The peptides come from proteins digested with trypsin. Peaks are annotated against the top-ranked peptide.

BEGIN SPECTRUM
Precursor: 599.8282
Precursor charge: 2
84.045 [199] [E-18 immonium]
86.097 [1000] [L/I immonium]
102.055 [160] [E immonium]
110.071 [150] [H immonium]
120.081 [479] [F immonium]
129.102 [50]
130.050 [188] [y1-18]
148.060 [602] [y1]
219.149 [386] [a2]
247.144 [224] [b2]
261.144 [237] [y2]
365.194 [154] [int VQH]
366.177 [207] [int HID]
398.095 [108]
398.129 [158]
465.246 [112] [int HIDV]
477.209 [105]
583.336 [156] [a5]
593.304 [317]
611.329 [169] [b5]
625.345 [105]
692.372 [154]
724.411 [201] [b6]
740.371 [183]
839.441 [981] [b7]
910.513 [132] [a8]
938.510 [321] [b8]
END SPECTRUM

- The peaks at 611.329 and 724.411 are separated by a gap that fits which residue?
  The separation is 113.082, consistent with leucine or isoleucine (L/I) at residue mass 113.084.

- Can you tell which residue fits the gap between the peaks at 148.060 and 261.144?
  The distance between the peaks is 113.084, which fits the residue mass of leucine or isoleucine (L/I), 113.084.

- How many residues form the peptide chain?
  Residues: 10.

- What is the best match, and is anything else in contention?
  VFVQHIDVLE
Confidence in the match: high, 99%